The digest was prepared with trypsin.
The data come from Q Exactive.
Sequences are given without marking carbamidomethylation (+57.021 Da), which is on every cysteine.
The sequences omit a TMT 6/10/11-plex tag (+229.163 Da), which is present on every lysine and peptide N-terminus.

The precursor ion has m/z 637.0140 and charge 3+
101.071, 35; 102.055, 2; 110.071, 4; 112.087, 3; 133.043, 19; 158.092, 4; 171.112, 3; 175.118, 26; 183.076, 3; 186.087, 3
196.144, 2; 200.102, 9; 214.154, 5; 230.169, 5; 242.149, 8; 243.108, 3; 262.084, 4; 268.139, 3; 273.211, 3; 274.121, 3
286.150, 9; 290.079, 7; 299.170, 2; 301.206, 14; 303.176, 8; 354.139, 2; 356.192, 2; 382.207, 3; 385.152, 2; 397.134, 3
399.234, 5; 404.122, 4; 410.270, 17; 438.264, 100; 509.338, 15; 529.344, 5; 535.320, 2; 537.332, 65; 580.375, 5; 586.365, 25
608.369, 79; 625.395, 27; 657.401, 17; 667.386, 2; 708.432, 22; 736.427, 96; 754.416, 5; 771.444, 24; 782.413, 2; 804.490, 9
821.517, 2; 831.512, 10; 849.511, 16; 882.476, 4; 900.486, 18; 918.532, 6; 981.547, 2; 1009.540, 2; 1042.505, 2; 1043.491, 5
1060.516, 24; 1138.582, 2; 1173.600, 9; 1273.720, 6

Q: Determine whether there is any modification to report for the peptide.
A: No.

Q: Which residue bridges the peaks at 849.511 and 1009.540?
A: Spacing 160.029 -> cysteine (C) with carbamidomethylation, residue mass 160.031.

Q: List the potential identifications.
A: AHVAQLCENAGLLQR
Chance of being right: 99%

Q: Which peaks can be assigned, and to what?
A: 175.118 y1 | 303.176 y2 | 529.344 y4 | 586.365 y5 | 657.401 y6 | 771.444 y7 | 900.486 y8 | 1060.516 y9 | 1173.600 y10 | 301.206 b1 | 438.264 b2 | 537.332 b3 | 608.369 b4 | 736.427 b5 | 849.511 b6 | 1009.540 b7 | 1138.582 b8 | 158.092 y1-NH3 | 286.150 y2-NH3 | 399.234 y3-NH3 | 754.416 y7-NH3 | 882.476 y8-H2O | 1042.505 y9-H2O | 1043.491 y9-NH3 | 273.211 a1 | 410.270 a2 | 509.338 a3 | 580.375 a4 | 708.432 a5 | 821.517 a6 | 981.547 a7 | 171.112 internal-VA | 186.087 internal-NA | 200.102 internal-AQ | 214.154 internal-QL-CO | 242.149 internal-QL | 243.108 internal-NAG | 262.084 internal-CE-CO | 274.121 internal-LC | 290.079 internal-CE | 299.170 internal-VAQ | 356.192 internal-NAGL | 404.122 internal-CEN | 101.071 imm. Q | 102.055 imm. E | 110.071 imm. H | 112.087 imm. R-NH3 | 133.043 imm. C(cam) | 230.169 tag ion